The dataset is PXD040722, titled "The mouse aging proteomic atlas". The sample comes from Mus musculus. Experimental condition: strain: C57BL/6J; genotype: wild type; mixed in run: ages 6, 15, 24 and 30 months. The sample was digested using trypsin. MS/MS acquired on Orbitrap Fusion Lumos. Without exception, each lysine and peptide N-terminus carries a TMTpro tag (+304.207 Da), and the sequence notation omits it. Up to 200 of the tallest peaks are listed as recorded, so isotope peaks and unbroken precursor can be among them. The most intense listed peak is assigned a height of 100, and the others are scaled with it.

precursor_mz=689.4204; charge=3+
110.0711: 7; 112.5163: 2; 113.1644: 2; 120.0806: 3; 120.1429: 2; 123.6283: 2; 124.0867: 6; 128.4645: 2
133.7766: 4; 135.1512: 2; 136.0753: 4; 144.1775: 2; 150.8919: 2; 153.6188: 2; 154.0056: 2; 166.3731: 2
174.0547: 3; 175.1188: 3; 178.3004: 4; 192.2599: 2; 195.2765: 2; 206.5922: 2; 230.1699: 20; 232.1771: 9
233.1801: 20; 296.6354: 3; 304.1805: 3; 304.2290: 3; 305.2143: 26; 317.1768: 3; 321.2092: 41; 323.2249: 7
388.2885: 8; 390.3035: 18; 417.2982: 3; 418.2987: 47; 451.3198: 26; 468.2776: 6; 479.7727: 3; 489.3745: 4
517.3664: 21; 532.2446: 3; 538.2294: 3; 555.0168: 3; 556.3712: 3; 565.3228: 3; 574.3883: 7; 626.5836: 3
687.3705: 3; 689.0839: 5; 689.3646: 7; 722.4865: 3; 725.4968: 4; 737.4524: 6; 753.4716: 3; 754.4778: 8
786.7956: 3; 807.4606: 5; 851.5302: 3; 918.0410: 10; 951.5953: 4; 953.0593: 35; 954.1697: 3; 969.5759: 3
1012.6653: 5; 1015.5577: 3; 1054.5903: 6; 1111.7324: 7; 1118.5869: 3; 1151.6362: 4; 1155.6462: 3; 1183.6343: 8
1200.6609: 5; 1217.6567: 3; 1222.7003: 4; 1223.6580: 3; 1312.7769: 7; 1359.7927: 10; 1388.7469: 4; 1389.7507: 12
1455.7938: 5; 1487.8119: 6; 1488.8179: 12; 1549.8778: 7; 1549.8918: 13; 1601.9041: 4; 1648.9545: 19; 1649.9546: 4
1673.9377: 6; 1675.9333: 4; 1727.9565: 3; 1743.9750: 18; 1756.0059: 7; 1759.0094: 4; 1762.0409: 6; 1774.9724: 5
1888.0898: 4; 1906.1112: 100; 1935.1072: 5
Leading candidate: IVGYW(+31.99)VEKK 0.90
Mods: dioxidation on W5; Chemical formula: C79[13C]21H159N15[15N]6O24; Calculated monoisotopic mass: 2065.2393 Da; Backbone bonds with an ion: 8 of 8; Protein: Titin (Ttn, A2ASS6); Order taken from the database: none
Peak labels: reporter ion = 135.1512, imm. Y = 136.0753, tag ion = 305.2143, a1 = 390.3035, b1 = 418.2987, y1 = 451.3198, a2 = 489.3745, b2 = 517.3664, internal-VGYW(+31.99) = 538.2294, y4^2+ = 556.3712, b3 = 574.3883, b4 = 737.4524, y3 = 1012.6653, b6 = 1054.5903, y4 = 1111.7324, b7 = 1183.6343, y5-17 = 1312.7769, y7 = 1549.8918, y8 = 1648.9545, y8 13C = 1649.9546